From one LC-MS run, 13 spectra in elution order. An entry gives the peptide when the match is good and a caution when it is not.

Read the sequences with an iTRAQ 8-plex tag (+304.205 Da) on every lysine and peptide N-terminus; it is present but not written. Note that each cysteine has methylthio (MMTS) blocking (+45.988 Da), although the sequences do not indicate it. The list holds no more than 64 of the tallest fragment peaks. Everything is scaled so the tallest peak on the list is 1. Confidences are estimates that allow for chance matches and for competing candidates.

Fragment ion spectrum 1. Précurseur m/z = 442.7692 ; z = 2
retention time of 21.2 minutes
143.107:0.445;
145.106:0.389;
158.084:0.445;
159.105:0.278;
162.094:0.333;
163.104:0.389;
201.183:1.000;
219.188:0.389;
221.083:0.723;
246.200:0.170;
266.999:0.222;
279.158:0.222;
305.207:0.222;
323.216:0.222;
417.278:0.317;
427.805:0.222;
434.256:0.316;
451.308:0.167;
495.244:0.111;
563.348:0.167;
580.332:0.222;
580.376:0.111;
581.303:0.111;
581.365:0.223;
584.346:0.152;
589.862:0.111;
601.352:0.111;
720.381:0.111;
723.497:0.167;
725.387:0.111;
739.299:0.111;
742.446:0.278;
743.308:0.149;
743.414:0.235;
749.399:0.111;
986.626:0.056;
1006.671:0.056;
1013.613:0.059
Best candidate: no peptide assigned
Measured neutral mass: 883.524 Da

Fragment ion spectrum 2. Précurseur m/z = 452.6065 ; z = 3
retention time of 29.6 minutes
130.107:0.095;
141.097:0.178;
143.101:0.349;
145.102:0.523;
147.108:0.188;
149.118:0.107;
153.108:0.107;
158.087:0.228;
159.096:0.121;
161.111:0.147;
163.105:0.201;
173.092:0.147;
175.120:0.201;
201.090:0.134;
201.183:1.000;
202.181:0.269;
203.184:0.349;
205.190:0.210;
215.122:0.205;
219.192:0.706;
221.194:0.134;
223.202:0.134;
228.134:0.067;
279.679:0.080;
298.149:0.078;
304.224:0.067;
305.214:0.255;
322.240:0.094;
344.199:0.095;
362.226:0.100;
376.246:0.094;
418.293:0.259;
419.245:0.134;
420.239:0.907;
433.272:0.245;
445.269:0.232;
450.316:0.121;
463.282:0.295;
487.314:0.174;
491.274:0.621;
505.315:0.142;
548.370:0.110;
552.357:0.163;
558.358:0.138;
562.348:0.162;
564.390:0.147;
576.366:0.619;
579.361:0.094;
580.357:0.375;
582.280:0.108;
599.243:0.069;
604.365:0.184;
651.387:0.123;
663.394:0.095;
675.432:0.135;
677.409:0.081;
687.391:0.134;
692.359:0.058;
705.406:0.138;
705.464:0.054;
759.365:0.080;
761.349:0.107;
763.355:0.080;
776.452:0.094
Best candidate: DALTAEK - more likely than not, 75%; LSAEAEK - less likely, 20%
Measured neutral mass: 1354.798 Da
Fragment annotation for the first candidate:
mz,ion
420.24,b1
491.27,b2
576.37,a3
580.36,y2
463.28,a2
305.21,whole tag
433.27,y5(2+)
604.37,b3
562.35,y2-18
705.41,b4
687.39,b4-18
651.39,y3
776.45,b5
677.41,a4

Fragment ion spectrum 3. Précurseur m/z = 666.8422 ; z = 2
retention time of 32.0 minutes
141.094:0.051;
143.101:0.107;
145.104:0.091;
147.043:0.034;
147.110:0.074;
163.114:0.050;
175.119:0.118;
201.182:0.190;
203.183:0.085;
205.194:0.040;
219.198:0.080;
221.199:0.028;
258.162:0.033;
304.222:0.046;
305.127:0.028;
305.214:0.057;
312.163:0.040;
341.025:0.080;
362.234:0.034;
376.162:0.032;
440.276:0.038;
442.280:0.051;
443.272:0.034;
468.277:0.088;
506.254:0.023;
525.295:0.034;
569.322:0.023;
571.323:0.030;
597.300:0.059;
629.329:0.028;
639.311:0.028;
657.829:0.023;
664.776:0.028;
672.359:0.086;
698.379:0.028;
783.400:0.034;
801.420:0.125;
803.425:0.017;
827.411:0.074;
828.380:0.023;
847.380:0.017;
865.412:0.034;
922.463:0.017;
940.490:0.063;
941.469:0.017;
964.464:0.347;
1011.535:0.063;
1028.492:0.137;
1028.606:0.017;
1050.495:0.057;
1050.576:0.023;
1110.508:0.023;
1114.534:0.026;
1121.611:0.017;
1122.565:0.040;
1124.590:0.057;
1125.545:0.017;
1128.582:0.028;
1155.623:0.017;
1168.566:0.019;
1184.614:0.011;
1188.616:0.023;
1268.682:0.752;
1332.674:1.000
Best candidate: YETELAM[Oxidation]R - highly likely, 90%
Mass error: +0.0 ppm; Intensity explained: 33%; Backbone bonds with an ion: 5 of 7; Measured neutral mass: 1331.670 Da
Fragment annotation:
mz,ion
1332.67,p
175.12,y1
468.28,b1
827.41,b4
940.49,b5
1011.54,b6
305.21,whole tag
442.28,y4-64
865.41,y7
376.16,y3-17
571.32,y5-64
305.13,y2-17
569.32,a2

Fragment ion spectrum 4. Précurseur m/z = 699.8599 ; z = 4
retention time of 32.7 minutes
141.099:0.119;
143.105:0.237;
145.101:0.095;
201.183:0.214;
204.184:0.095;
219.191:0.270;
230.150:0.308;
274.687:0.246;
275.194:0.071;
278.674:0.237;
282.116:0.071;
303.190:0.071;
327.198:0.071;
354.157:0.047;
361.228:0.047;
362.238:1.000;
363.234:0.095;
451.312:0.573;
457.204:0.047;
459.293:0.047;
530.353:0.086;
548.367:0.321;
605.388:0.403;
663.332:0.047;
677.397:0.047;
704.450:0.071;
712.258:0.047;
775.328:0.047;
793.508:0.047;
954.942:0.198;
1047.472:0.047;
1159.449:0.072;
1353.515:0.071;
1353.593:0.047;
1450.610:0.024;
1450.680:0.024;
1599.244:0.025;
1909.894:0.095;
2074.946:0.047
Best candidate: GPPPPPGDENREMDDPSVGPK - highly likely, 90%
Mass error: +3.4 ppm; Intensity explained: 52%; Backbone bonds with an ion: 7 of 20; Measured neutral mass: 2795.410 Da
Fragment annotation:
mz,ion
362.24,b1
451.31,y1
605.39,y3
548.37,y2
274.69,y2(2+)
954.94,b15(2+)
530.35,y2-18
704.45,y4
459.29,b2
2074.95,b17-18

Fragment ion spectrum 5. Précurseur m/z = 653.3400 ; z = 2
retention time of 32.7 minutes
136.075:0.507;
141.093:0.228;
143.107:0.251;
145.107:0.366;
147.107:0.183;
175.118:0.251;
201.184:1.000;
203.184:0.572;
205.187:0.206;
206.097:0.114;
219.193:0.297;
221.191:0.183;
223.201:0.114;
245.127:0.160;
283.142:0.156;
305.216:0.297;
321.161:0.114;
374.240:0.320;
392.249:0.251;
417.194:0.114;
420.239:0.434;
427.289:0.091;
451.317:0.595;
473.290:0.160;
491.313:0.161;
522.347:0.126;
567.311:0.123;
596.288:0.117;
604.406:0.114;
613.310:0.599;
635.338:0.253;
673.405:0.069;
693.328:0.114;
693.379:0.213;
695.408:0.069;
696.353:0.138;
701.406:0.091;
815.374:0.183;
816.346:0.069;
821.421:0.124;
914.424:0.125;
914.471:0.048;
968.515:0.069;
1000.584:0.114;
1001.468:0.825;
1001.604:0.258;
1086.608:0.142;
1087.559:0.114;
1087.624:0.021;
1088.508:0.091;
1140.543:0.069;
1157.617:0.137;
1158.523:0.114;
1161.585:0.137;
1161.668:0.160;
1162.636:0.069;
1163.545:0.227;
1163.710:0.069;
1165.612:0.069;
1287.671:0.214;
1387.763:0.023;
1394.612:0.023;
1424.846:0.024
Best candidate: SVSDQFYR - almost certain, 99%
Mass error: -1.0 ppm; Intensity explained: 21%; Backbone bonds with an ion: 6 of 7; Measured neutral mass: 1304.665 Da
Fragment annotation:
mz,ion
613.31,y4
136.08,immonium Y
175.12,y1
392.25,b1
693.38,b4
815.37,y6
491.31,b2
914.42,y7
821.42,b5
596.29,y4-17
321.16,y2-17
968.52,b6

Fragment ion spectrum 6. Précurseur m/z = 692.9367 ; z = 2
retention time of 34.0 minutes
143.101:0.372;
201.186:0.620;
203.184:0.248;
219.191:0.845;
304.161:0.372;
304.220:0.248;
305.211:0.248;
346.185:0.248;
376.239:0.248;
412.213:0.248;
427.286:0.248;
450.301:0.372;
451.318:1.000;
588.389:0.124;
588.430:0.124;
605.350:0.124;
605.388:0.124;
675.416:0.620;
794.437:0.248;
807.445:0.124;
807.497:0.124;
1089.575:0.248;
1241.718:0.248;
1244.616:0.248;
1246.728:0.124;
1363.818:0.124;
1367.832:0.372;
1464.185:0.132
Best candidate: no reliable match
Measured neutral mass: 1383.859 Da

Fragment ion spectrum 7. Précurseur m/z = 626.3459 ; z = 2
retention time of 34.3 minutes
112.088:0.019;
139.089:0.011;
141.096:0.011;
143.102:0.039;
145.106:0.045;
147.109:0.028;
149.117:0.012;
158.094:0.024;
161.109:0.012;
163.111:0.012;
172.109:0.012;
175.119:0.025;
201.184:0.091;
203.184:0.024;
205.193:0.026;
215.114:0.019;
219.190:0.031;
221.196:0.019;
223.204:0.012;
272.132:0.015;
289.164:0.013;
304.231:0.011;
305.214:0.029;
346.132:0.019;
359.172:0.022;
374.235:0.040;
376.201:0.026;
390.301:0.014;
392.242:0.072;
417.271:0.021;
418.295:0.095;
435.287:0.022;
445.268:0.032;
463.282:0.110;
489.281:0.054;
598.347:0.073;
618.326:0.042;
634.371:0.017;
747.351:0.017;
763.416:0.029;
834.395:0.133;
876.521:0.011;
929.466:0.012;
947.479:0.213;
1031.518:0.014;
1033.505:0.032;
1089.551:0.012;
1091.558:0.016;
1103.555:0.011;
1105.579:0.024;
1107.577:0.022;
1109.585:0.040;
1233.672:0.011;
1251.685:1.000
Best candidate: LSEELSGGR - almost certain, 99%
Mass error: -0.1 ppm; Intensity explained: 57%; Backbone bonds with an ion: 7 of 8; Measured neutral mass: 1250.677 Da
Fragment annotation:
mz,ion
1251.69,p
834.40,y8
418.30,b1
489.28,y5
618.33,y6
305.21,whole tag
763.42,b4
376.20,y4
175.12,y1
158.09,y1-17
359.17,y4-17
112.09,immonium R-17
215.11,y2-17
747.35,y7
634.37,b3
272.13,y3-17
390.30,a1
289.16,y3

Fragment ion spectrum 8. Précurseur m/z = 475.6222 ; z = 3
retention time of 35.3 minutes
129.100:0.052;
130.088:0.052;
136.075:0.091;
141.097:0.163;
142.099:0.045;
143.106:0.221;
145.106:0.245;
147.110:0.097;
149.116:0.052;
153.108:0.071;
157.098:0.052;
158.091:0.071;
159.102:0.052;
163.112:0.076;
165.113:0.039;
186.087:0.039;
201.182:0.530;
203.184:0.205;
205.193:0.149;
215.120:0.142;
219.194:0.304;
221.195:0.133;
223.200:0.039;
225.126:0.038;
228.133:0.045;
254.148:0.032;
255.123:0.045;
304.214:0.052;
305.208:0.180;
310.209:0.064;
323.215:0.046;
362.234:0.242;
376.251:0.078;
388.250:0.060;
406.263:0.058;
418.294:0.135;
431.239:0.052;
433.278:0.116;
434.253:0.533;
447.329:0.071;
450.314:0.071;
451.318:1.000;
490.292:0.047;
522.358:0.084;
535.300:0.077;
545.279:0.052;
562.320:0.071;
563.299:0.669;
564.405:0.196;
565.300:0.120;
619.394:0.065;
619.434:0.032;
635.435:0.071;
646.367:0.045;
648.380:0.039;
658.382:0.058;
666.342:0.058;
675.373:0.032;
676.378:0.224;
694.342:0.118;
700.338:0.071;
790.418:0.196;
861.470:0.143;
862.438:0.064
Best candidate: EELNALK - almost certain, 98%
Mass error: -3.4 ppm; Intensity explained: 40%; Backbone bonds with an ion: 6 of 6; Measured neutral mass: 1423.845 Da
Fragment annotation:
mz,ion
451.32,y1
563.30,b2
434.25,b1
676.38,b3
564.41,y2
790.42,b4
861.47,b5
535.30,a2
635.44,y3
406.26,a1
658.38,b3-18
545.28,b2-18
648.38,a3

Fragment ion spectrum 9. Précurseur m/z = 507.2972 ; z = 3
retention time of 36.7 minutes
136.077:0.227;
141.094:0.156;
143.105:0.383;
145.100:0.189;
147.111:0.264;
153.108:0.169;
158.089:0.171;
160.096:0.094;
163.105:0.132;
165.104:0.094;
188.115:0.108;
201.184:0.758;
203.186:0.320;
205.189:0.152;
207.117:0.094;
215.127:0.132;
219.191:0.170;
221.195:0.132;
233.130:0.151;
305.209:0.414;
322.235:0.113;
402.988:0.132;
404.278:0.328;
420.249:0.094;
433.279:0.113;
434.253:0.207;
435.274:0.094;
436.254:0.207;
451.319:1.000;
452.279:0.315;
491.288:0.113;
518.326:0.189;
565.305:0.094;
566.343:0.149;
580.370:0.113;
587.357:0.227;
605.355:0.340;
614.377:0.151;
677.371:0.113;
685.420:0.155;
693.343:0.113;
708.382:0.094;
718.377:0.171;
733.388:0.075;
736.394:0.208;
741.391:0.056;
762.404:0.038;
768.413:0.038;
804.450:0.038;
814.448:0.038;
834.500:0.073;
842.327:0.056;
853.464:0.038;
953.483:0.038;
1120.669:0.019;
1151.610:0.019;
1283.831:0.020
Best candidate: VNSMVAYK - almost certain, 99%
Mass error: +0.5 ppm; Intensity explained: 31%; Backbone bonds with an ion: 7 of 7; Measured neutral mass: 1518.870 Da
Fragment annotation:
mz,ion
451.32,y1
605.36,b3
404.28,b1
136.08,immonium Y
587.36,b3-18
736.39,b4
518.33,b2
718.38,b4-18
685.42,y3
614.38,y2

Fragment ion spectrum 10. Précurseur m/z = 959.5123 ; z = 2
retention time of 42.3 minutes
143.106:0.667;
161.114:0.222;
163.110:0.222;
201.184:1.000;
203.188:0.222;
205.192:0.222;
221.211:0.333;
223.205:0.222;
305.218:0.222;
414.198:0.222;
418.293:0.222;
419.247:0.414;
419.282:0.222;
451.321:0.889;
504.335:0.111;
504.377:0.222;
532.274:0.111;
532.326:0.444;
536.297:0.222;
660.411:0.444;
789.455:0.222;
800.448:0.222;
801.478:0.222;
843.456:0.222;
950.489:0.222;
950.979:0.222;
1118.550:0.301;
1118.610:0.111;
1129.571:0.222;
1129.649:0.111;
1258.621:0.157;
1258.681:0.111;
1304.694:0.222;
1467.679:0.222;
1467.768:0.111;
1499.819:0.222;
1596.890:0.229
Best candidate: NLQEAEEWYK - almost certain, 98%
Mass error: +0.4 ppm; Intensity explained: 42%; Backbone bonds with an ion: 6 of 9; Measured neutral mass: 1917.010 Da
Fragment annotation:
mz,ion
451.32,y1
532.33,b2
660.41,b3
419.25,b1
1118.55,b7
789.46,b4
800.45,y3
843.46,b5-17
950.49,p-18(2+)
950.98,p-17(2+)
1129.57,y6
1467.68,b9
1258.62,y7
504.34,a2

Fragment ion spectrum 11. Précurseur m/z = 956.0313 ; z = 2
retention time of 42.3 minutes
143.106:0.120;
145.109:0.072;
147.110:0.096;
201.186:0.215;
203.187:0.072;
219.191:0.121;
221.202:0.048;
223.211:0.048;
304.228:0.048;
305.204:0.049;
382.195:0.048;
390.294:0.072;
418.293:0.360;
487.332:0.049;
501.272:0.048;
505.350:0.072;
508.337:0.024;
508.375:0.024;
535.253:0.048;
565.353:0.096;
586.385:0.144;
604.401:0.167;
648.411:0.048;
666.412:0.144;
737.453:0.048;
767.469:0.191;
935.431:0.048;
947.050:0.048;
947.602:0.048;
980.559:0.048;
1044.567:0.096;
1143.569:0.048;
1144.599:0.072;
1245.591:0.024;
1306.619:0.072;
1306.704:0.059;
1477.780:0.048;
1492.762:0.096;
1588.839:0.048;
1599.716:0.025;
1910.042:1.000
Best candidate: ISVYYNEATGGK isolated at M+1 - highly likely, 90%
Intensity explained: 57%; Backbone bonds with an ion: 8 of 11; Measured neutral mass: 1910.048 Da (M+1 peak)
Fragment annotation:
mz,ion
1910.04,p
418.29,b1
767.47,b4
604.40,b3
586.39,b3-18
666.41,y4
565.35,y3
1044.57,b6
1492.76,y11
648.41,y4-18
737.45,y5
508.34,y2

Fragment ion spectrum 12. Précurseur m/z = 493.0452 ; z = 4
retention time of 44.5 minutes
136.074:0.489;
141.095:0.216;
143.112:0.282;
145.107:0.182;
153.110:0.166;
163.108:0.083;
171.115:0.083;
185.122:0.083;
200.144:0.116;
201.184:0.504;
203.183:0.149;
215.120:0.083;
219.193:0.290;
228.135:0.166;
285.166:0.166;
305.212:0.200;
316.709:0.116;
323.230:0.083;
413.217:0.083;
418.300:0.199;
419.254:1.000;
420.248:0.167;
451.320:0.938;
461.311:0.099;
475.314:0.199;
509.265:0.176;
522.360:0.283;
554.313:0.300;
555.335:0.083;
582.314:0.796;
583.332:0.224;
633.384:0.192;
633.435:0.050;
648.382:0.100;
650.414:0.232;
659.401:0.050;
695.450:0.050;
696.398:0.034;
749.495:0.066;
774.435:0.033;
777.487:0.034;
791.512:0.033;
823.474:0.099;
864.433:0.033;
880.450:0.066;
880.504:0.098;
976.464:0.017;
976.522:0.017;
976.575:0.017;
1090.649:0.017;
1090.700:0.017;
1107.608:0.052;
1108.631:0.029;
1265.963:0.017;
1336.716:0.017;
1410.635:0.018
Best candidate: NYIQGINLVQAK - almost certain, 99%
Mass error: -5.1 ppm; Intensity explained: 53%; Backbone bonds with an ion: 8 of 11; Measured neutral mass: 1968.152 Da
Fragment annotation:
mz,ion
419.25,b1
451.32,y1
582.31,b2
136.07,immonium Y
554.31,a2
522.36,y2
650.41,y3
305.21,whole tag
633.38,y3-17
228.14,internal IN
823.47,b4
171.12,internal GI
413.22,internal QGIN
749.50,y4
1107.61,b7
976.52,b6-17

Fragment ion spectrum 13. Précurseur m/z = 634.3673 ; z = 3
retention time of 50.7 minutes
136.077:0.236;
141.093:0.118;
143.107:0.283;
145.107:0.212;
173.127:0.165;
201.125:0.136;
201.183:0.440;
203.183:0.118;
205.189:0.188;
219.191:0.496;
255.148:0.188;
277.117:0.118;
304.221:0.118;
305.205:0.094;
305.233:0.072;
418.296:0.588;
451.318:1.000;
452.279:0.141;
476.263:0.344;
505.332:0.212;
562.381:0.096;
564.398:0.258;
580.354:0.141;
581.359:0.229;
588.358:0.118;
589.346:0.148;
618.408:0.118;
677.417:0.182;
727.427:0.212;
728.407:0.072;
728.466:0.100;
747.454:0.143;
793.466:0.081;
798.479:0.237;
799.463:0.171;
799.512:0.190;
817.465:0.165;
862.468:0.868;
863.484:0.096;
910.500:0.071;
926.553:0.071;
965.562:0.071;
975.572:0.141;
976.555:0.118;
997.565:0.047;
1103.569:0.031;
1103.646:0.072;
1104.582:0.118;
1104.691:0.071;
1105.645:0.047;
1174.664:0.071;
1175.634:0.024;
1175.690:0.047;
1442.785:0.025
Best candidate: ISLEDIQAFEK - almost certain, 99%
Mass error: +1.8 ppm; Intensity explained: 38%; Backbone bonds with an ion: 10 of 10; Measured neutral mass: 1900.080 Da
Fragment annotation:
mz,ion
451.32,y1
862.47,b5
418.30,b1
798.48,y4
727.43,y3
505.33,b2
747.45,b4
580.35,y2
975.57,b6
618.41,b3
1103.65,b7
1174.66,b8

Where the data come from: Origin (species): Homo sapiens. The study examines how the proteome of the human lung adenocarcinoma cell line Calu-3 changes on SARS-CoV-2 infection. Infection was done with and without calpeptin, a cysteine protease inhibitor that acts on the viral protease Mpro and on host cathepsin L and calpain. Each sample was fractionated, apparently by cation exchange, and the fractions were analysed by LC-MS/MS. Conditions of this sample: strain: Calu-3; material: cells. The digestion used trypsin. Mass spectrometer used: TripleTOF 5600.